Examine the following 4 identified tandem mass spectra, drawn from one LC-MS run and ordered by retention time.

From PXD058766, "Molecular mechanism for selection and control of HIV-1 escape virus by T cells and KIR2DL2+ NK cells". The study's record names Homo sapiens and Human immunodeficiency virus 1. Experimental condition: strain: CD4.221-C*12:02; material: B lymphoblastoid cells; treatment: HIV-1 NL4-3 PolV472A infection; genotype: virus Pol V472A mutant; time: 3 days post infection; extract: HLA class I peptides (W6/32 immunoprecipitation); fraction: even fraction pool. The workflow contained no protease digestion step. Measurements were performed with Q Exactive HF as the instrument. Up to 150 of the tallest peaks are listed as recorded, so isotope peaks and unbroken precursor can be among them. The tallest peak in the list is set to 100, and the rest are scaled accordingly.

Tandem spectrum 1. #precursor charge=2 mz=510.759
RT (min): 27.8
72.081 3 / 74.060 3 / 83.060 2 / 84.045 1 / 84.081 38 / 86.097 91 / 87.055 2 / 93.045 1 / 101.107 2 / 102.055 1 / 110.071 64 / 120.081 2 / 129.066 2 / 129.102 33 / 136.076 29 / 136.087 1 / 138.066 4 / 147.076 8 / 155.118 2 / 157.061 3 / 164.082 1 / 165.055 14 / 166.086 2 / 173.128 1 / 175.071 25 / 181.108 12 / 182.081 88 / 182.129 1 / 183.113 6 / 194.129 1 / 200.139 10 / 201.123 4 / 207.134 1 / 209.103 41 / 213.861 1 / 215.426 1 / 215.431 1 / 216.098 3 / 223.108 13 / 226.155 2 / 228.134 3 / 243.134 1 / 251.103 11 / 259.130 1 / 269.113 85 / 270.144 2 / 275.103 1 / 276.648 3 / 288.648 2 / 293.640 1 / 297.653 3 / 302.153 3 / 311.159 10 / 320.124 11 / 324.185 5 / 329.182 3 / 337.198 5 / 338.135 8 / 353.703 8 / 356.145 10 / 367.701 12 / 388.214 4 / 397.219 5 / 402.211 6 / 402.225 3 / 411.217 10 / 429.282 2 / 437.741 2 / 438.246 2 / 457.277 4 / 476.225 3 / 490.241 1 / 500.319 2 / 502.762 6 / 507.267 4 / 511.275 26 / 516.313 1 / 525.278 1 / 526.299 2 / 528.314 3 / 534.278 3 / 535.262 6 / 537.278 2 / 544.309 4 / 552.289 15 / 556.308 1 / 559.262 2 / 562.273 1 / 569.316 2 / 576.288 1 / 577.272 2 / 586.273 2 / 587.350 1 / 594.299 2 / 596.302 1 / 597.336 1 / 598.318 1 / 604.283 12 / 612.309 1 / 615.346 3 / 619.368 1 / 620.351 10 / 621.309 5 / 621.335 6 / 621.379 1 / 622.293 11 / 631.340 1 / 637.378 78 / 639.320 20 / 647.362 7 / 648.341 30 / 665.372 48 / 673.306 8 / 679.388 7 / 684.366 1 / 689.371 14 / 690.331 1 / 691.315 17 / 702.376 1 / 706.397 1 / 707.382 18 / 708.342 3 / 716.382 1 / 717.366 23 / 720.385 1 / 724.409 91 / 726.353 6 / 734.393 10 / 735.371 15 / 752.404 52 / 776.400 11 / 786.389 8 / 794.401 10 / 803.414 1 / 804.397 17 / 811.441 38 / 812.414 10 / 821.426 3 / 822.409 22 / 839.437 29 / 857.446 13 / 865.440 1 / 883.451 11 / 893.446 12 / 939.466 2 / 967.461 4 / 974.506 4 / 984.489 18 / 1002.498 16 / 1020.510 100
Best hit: HAKTNISSY
Reliability: 99%
Modifications: none
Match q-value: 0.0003
Ions assigned: 182.081 y1 +Y; 269.113 y2 +S; 356.145 y3 +S; 812.414 y7; 883.451 y8 +A; 209.103 b2 +HA; 337.198 b3 +K; 438.246 b4 +T; 552.289 b5 +N; 276.648 b5(2+); 665.372 b6 +I; 752.404 b7 +S; 839.437 b8 +S; 251.103 y2-H2O; 338.135 y3-H2O; 794.401 y7-H2O; 865.440 y8-H2O; 534.278 b5-H2O; 535.262 b5-NH3; 647.362 b6-H2O; 648.341 b6-NH3; 324.185 b6-H2O(2+); 734.393 b7-H2O; 735.371 b7-NH3; 367.701 b7-H2O(2+); 821.426 b8-H2O; 822.409 b8-NH3; 411.217 b8-H2O(2+); 181.108 a2; 637.378 a6; 724.409 a7; 811.441 a8; 1020.510 prec; 147.076 SS-CO internal; 157.061 SS-H2O internal; 173.128 IS-CO internal; 175.071 SS internal; 183.113 IS-H2O internal; 200.139 AK internal; 201.123 IS internal; 216.098 TN internal; 228.134 NI internal; 329.182 TNI internal; 457.277 KTNI internal; 74.060 T immonium; 84.081 K-NH3 immonium; 86.097 L/I immonium; 87.055 N immonium; 101.107 K immonium; 110.071 H immonium; 136.076 Y immonium

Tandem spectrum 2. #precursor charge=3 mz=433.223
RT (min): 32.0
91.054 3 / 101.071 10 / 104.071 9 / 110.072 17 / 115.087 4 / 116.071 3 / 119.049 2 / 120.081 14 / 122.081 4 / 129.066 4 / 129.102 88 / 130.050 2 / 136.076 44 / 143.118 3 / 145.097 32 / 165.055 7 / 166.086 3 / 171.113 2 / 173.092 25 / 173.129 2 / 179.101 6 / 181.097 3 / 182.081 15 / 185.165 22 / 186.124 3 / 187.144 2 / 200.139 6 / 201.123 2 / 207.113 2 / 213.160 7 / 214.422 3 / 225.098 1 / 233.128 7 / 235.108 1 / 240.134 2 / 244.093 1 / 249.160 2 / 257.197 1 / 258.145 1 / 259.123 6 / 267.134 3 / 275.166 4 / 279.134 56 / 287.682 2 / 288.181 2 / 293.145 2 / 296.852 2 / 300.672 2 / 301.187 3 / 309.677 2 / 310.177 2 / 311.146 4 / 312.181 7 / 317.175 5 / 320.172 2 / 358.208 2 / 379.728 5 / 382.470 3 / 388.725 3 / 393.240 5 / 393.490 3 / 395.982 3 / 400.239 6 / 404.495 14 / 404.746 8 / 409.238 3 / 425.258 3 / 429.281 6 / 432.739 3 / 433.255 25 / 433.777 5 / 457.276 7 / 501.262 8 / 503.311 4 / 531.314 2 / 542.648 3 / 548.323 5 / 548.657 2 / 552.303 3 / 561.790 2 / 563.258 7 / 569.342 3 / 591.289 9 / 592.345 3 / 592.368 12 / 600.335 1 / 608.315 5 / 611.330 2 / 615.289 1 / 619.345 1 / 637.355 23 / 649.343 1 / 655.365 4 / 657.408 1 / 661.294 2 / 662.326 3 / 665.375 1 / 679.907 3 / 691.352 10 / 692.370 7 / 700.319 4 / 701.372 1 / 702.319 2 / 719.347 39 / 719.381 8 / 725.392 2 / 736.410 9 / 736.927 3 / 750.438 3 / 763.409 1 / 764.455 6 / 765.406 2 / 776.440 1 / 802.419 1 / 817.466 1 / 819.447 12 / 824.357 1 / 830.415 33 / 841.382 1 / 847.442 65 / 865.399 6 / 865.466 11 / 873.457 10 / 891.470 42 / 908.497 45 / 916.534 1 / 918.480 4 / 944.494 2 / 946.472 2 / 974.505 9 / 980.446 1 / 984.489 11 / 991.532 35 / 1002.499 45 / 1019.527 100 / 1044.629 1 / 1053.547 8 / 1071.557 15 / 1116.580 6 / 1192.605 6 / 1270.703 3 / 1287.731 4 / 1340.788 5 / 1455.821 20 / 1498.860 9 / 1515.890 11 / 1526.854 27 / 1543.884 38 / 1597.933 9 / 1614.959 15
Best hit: TAKGVYRDQPY
Reliability: 99%
Modifications: none
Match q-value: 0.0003
Ions assigned: 182.081 y1 +Y; 279.134 y2 +P; 841.382 y6; 173.092 b2 +TA; 301.187 b3 +K; 358.208 b4 +G; 457.276 b5 +V; 776.440 b7 +YR; 388.725 b7(2+); 891.470 b8 +D; 1019.527 b9 +Q; 1116.580 b10 +P; 661.294 y5-NH3; 824.357 y6-NH3; 980.446 y8-NH3; 873.457 b8-H2O; 1002.499 b9-NH3; 501.262 b9-H2O(2+); 145.097 a2; 429.281 a5; 991.532 a9; 563.258 YRDQ internal; 101.071 Q immonium; 136.076 Y immonium

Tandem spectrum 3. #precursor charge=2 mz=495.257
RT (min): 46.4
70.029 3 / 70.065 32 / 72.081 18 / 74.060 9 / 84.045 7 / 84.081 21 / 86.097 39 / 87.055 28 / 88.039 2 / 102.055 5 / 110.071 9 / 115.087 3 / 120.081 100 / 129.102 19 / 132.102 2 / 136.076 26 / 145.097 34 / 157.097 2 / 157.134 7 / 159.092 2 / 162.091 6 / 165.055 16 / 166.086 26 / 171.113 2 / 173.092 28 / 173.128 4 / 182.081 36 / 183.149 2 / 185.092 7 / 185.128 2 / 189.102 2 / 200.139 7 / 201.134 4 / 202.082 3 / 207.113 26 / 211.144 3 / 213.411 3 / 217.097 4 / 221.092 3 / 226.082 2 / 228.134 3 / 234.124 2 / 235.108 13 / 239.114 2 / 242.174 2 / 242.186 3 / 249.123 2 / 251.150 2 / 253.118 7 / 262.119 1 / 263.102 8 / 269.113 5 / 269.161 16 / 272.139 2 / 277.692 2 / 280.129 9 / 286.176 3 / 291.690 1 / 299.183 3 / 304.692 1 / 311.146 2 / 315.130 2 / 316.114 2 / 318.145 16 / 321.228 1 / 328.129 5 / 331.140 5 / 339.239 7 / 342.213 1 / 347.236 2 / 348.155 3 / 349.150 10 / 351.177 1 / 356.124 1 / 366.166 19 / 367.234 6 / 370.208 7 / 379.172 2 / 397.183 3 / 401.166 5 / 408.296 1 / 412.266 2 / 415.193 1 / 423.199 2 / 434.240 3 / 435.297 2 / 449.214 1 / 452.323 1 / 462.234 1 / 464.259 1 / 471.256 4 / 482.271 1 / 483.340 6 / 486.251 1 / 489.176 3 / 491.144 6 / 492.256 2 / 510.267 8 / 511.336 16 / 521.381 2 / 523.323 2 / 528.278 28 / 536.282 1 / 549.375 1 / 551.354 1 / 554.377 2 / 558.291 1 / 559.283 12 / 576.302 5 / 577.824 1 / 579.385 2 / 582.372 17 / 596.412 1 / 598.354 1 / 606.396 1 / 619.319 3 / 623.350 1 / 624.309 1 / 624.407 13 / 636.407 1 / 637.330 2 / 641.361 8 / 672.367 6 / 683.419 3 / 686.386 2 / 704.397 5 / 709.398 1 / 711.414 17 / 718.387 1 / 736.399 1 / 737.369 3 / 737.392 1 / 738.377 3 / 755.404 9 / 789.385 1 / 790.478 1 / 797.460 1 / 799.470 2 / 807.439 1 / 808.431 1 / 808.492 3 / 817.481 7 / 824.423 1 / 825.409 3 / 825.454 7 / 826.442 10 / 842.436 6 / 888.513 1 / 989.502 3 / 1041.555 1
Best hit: FSNLGTTHL
Reliability: 99%
Modifications: none
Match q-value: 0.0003
Ions assigned: 132.102 y1 +L; 269.161 y2 +H; 370.208 y3 +T; 471.256 y4 +T; 528.278 y5 +G; 641.361 y6 +L; 755.404 y7 +N; 842.436 y8 +S; 235.108 b2 +FS; 349.150 b3 +N; 462.234 b4 +L; 251.150 y2-H2O; 510.267 y5-H2O; 623.350 y6-H2O; 737.392 y7-H2O; 824.423 y8-H2O; 825.409 y8-NH3; 217.097 b2-H2O; 331.140 b3-H2O; 207.113 a2; 434.240 a4; 486.251 prec-H2O(2+); 989.502 prec; 397.183 GTTH internal; 74.060 T immonium; 86.097 L/I immonium; 87.055 N immonium; 110.071 H immonium; 120.081 F immonium
Probably mixed in: TAIKPLPSY (2+, m/z 495.29): 173.092 b2; 182.081 y1; 269.113 y2; 286.176 b3; 366.166 y3; 576.302 y5; 624.407 b6; 704.397 y6; 808.492 b8; 817.481 y7; 888.513 y8

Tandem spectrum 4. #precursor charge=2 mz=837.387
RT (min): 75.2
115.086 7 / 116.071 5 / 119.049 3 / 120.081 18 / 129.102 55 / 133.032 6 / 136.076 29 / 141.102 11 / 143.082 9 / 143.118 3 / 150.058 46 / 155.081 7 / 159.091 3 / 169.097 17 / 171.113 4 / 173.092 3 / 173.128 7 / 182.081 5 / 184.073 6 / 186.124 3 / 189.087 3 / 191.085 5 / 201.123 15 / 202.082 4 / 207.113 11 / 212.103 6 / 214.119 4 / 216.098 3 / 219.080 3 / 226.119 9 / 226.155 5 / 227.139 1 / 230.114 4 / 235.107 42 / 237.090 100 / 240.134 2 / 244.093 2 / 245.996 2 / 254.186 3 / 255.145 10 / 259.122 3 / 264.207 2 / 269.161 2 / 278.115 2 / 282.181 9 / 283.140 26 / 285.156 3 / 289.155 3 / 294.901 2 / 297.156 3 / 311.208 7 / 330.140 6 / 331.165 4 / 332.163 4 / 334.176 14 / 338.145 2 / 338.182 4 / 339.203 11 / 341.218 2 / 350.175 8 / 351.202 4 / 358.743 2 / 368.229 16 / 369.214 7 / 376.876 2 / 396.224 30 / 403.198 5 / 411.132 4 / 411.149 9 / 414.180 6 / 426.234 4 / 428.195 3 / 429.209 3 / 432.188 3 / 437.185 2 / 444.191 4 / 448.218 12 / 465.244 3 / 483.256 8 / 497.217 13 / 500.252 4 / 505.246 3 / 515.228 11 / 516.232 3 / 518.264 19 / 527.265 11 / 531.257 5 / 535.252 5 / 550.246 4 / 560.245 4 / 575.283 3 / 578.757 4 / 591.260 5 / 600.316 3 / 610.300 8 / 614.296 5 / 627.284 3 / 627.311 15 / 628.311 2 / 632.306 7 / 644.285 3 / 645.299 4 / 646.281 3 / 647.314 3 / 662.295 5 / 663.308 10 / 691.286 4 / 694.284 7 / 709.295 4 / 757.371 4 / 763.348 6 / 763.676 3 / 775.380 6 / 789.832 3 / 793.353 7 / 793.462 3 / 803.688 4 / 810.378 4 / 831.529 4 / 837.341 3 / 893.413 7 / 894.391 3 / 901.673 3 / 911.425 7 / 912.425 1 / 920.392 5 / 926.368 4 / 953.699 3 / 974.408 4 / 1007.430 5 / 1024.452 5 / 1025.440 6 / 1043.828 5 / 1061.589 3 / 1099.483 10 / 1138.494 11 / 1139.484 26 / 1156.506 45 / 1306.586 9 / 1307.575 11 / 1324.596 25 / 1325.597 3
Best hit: YAVNSQFTMGGPAISM
Reliability: 99%
Modifications: none
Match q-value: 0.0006
Ions assigned: 150.058 y1 +M; 237.090 y2 +S; 350.175 y3 +I; 518.264 y5 +PA; 575.283 y6 +G; 632.306 y7 +G; 763.348 y8 +M; 235.107 b2 +YA; 334.176 b3 +V; 448.218 b4 +N; 535.252 b5 +S; 663.308 b6 +Q; 810.378 b7 +F; 911.425 b8 +T; 1099.483 b10 +MG; 1156.506 b11 +G; 1324.596 b13 +PA; 219.080 y2-H2O; 332.163 y3-H2O; 403.198 y4-H2O; 500.252 y5-H2O; 614.296 y7-H2O; 645.299 b6-H2O; 646.281 b6-NH3; 793.353 b7-NH3; 893.413 b8-H2O; 894.391 b8-NH3; 1024.452 b9-H2O; 1025.440 b9-NH3; 1138.494 b11-H2O; 1139.484 b11-NH3; 1306.586 b13-H2O; 1307.575 b13-NH3; 207.113 a2; 141.102 PA-CO internal; 143.118 AV-CO internal; 155.081 GP internal; 169.097 PA internal; 171.113 AV internal; 173.128 IS-CO internal; 184.073 NS-H2O internal; 186.124 VN-CO internal; 201.123 IS internal; 202.082 NS internal; 212.103 GGP internal; 214.119 VN internal; 216.098 SQ internal; 226.119 GPA internal; 282.181 PAI internal; 283.140 GGPA internal; 285.156 AVN internal; 330.140 NSQ internal; 339.203 GPAI internal; 369.214 PAIS internal; 429.209 VNSQ internal; 437.185 FTMG internal; 120.081 F immonium; 136.076 Y immonium; 912.425 b8 isotope; 1325.597 b13 isotope